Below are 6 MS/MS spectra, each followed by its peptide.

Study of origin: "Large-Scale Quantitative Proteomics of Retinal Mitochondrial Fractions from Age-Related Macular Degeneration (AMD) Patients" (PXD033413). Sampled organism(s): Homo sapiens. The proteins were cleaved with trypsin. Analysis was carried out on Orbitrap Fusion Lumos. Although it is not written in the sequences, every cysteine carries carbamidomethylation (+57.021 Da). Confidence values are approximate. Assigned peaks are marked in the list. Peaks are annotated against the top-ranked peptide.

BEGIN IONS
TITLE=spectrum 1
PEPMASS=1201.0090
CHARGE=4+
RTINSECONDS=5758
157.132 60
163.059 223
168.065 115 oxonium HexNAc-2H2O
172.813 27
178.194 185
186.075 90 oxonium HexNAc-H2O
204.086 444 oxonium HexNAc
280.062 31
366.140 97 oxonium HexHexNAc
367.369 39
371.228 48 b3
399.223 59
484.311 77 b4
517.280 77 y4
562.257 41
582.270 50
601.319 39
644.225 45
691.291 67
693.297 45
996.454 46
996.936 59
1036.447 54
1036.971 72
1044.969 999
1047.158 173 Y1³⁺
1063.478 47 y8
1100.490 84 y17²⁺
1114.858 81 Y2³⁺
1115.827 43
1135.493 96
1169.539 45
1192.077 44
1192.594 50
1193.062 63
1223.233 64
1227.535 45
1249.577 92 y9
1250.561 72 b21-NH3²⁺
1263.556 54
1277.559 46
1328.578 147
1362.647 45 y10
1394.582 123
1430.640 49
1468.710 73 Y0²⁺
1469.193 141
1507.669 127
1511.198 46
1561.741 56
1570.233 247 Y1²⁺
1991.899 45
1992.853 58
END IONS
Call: LKELPGVCN(HexNAc2Hex9)ETMMALWEECKPCLK, 0.90
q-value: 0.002 | Residues whose order the peaks leave open: L1-E3, P5-V7, C8-A14, E17-K20, P21-K24

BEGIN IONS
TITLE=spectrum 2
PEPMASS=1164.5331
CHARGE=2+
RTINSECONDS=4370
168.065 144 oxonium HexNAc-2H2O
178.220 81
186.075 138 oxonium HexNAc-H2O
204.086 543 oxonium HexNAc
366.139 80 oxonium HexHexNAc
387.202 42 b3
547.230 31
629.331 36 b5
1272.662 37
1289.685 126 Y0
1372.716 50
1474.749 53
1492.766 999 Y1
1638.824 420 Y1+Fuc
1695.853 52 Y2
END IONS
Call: LCLELAN(HexNAc2Hex3Fuc1)TSIR, 0.90
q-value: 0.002 | Residues whose order the peaks leave open: L1-L3, E4-L5, A6-R11

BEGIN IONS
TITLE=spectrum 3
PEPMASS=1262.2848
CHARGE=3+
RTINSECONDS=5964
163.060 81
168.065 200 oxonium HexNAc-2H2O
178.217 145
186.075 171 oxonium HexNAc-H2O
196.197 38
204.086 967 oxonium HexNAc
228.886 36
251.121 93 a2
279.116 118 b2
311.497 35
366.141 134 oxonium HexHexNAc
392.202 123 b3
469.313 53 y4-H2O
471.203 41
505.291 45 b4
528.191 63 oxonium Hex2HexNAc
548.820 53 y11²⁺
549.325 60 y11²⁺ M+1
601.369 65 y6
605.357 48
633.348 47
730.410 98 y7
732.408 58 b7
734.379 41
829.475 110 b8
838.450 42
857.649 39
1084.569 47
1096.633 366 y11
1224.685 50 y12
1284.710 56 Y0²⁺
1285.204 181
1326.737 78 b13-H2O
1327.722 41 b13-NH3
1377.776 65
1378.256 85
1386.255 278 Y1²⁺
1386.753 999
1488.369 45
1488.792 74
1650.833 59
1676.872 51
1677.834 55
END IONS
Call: MFLLVGAPKAN(HexNAc2Hex5)TTQPGIVEGGQVLK, 0.90
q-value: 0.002 | Residues whose order the peaks leave open: M1-F2, V5-A7, K9-T13, P15-V18, G20-K25

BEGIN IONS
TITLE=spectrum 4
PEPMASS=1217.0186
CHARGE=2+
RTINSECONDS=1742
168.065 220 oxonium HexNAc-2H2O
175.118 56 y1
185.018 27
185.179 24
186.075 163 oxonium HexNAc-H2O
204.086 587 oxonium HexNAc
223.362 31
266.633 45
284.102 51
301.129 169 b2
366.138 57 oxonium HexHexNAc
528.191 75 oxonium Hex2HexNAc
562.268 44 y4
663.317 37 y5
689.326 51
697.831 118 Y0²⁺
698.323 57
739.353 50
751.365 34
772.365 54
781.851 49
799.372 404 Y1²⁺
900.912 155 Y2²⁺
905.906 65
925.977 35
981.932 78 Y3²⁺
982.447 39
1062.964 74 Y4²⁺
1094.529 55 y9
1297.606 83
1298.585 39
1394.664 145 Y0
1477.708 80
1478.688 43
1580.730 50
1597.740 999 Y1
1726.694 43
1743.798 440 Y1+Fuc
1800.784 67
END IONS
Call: YHGFLN(HexNAc2Hex3Fuc1)TSYHR, 0.90
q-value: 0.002 | Residues whose order the peaks leave open: Y1-H2, G3-N6, S8-H10

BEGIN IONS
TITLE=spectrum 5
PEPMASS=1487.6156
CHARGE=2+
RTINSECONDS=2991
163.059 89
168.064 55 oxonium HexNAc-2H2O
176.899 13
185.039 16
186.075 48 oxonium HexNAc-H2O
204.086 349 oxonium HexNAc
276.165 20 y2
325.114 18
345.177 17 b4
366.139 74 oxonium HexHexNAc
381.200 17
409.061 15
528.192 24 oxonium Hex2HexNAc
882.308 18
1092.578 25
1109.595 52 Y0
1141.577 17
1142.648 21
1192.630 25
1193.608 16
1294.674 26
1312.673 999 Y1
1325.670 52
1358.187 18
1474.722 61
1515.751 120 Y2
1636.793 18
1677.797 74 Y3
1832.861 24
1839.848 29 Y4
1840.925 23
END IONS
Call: GSLSYLN(HexNAc2Hex9)VTR, 0.90
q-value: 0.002 | Residues whose order the peaks leave open: G1-S4, Y5-V8, T9-R10

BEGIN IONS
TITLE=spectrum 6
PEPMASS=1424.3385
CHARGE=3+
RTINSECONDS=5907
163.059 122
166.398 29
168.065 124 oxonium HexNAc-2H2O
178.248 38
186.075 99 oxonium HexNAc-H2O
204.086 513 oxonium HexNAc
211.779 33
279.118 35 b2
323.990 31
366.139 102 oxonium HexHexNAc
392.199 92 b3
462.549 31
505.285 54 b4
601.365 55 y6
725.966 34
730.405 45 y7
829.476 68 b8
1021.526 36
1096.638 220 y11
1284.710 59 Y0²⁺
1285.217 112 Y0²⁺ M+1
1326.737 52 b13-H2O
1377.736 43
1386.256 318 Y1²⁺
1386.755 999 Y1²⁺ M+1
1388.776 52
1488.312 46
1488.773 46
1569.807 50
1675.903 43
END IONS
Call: MFLLVGAPKAN(HexNAc2Hex8)TTQPGIVEGGQVLK, 0.90
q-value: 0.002 | Residues whose order the peaks leave open: M1-F2, V5-P8, K9-Q14, P15-V18, G20-K25